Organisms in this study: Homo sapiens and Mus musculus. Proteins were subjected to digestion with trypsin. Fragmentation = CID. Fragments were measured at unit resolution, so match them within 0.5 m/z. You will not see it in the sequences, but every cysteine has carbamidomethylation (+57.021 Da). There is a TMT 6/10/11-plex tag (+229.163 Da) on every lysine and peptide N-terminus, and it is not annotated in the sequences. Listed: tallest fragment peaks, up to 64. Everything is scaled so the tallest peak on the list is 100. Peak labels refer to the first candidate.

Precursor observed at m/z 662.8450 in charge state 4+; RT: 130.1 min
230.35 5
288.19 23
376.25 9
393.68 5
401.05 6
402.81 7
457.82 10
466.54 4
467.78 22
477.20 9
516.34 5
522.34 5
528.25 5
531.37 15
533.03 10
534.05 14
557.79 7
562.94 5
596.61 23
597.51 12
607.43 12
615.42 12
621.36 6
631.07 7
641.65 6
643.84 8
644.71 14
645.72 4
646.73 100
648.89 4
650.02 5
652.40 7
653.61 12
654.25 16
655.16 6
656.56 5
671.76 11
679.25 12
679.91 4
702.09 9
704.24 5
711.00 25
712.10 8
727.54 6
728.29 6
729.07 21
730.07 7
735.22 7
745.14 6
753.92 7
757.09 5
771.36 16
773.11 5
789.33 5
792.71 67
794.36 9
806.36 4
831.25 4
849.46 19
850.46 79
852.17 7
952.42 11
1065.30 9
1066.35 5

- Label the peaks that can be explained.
  376.25 [y(1)] | 402.81 [y(5)²⁺] | 516.34 [a(3)] | 531.37 [y(7)²⁺] | 646.73 [y(9)²⁺] | 679.25 [b(10)²⁺] | 711.00 [y(10)²⁺] | 729.07 [b(11)²⁺] | 771.36 [b(6)-H2O] | 789.33 [b(6)] | 792.71 [y(11)²⁺] | 794.36 [b(12)²⁺] | 952.42 [b(7)]

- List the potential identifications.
  SLNSASYLYEVMEQPHHGK (confidence 0.99)

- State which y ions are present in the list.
  y1, y5, y7, y9, y10 and y11.

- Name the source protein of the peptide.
  Chondroitin sulfate proteoglycan 4 (Cspg4, Q8VHY0, Mus musculus), residues 931 to 949.

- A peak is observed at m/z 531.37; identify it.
  The signal at m/z 531.37 corresponds to y(7)²⁺, namely the last 7 residues (EQPHHGK), charge 2+.